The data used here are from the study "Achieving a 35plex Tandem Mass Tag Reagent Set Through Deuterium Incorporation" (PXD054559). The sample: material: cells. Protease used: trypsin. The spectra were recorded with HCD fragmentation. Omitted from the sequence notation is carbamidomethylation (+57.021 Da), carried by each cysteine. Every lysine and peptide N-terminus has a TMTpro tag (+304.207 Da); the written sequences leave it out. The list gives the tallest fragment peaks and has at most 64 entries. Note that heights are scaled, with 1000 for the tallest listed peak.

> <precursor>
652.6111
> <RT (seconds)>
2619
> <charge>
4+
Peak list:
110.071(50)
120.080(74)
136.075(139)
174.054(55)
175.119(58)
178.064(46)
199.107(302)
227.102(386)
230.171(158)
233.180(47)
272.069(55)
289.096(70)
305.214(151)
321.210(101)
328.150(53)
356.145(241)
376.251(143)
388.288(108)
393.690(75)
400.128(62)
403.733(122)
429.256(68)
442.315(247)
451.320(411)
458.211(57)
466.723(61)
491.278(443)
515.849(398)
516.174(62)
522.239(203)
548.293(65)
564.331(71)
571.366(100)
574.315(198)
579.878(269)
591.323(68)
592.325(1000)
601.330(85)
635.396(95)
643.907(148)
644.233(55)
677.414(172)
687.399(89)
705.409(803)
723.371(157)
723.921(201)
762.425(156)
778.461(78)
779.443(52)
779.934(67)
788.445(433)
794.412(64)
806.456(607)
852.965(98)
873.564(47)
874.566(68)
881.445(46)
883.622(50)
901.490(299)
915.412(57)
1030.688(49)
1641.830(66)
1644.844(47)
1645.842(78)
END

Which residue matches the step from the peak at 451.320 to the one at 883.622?
That is a gap of 432.302, so it matches lysine (K) with a TMTpro tag (residue mass 432.302).

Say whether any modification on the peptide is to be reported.
Negative.

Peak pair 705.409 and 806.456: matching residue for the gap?
Subtraction gives 101.047, which matches the residue mass of threonine (T) (101.048).

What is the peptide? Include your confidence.
* ADTLTPEECQQFKK	confident, 99%

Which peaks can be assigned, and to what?
| m/z | ion |
|---|---|
| 451.32 | y1 |
| 883.62 | y2 |
| 442.32 | y2++ |
| 1030.69 | y3 |
| 515.85 | y3++ |
| 579.88 | y4++ |
| 643.91 | y5++ |
| 723.92 | y6++ |
| 788.45 | y7++ |
| 852.97 | y8++ |
| 901.49 | y9++ |
| 601.33 | y9+++ |
| 376.25 | b1 |
| 491.28 | b2 |
| 592.33 | b3 |
| 705.41 | b4 |
| 806.46 | b5 |
| 571.37 | y4-NH3++ |
| 635.40 | y5-NH3++ |
| 779.44 | y7-H2O++ |
| 779.93 | y7-NH3++ |
| 574.32 | b3-H2O |
| 687.40 | b4-H2O |
| 564.33 | a3 |
| 677.41 | a4 |
| 778.46 | a5 |
| 199.11 | internal TP |
| 227.10 | internal PE |
| 289.10 | internal CQ |
| 328.15 | internal TPE |
| 356.15 | internal PEE |
| 516.17 | internal PEEC |
| 644.23 | internal PEECQ |
| 120.08 | Imm-F |
| 305.21 | tag ion |

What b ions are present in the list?
b1, b2, b3, b4 and b5.

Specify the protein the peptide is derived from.
Septin-7 (SEPTIN7, Q16181), residues 196 to 209.

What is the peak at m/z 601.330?
The peak at m/z 601.330 comes from y9+++, that is, the last 9 residues (PEECQQFKK), charge 3+.